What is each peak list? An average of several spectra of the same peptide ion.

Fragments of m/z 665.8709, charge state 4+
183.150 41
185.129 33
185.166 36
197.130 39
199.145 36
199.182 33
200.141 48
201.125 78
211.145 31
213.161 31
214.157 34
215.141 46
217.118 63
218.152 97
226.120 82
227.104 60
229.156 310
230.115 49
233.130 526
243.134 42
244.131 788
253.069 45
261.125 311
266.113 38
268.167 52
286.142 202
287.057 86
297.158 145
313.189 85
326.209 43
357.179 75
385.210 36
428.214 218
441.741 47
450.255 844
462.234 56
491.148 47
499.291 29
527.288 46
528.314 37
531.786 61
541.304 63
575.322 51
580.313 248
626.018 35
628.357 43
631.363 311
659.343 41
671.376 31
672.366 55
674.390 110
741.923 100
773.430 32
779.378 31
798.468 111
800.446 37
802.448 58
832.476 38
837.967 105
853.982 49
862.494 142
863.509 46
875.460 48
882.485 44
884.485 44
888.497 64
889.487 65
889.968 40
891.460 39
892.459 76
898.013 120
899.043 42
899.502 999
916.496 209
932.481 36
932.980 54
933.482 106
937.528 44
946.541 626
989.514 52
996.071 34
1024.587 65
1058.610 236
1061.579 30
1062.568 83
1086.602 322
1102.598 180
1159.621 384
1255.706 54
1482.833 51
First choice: VVAD[+43.9898]IAGVPAQINIAEVRKPELDAK, very strong, 99%
PTMs: carboxylation on D4; Matched intensity: 24%; Taxon: Escherichia coli; Stretches of unproven order: A3-A6, N13-I14, A15-E16, V17-R18, P20-D23, A24-K25
Marked peaks:
199.145,b2
200.141,y2-H2O
201.125,y2-NH3
218.152,y2
268.167,internal-VPA
297.158,internal-PAQ
313.189,internal-AQI
428.214,internal-NIAE
528.314,y9++
628.357,y11++
631.363,y17+++
672.366,y6
741.923,y13++
798.468,y14++
800.446,y7
853.982,y15-NH3++
862.494,y15++
889.487,y16-NH3++
898.013,y16++
946.541,y17++
996.071,y18++
1024.587,y19++
1255.706,y11
1482.833,y13

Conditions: The sample material stems from Escherichia coli. Note that fragmentation was by HCD.